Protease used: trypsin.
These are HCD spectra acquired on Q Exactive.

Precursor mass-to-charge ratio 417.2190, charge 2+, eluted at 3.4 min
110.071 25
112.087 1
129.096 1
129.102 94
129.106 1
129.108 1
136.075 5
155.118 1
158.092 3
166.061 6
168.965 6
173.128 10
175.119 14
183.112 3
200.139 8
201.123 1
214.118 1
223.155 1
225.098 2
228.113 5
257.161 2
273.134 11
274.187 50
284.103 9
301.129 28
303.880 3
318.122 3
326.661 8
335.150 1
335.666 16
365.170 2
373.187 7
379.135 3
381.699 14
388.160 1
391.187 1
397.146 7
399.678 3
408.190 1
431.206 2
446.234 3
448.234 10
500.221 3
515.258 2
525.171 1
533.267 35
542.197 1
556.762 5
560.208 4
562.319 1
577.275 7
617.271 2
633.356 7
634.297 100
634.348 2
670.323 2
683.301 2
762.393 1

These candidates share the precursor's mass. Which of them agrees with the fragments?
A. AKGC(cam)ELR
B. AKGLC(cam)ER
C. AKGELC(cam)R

The answer is AKGELC(cam)R, option C.

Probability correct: 0.99
Explained peaks: y5 at 634.297, y1 at 175.119, y6^2 at 381.699, y3 at 448.234, b2 at 200.139, y4 at 577.275, y6-NH3^2 at 373.187, b2-NH3 at 183.112, y2-NH3 at 318.122, y1-NH3 at 158.092, y3-NH3 at 431.206, b3 at 257.161, y5-NH3 at 617.271, immonium R-NH3 at 112.087, y2 at 335.150, y6 at 762.393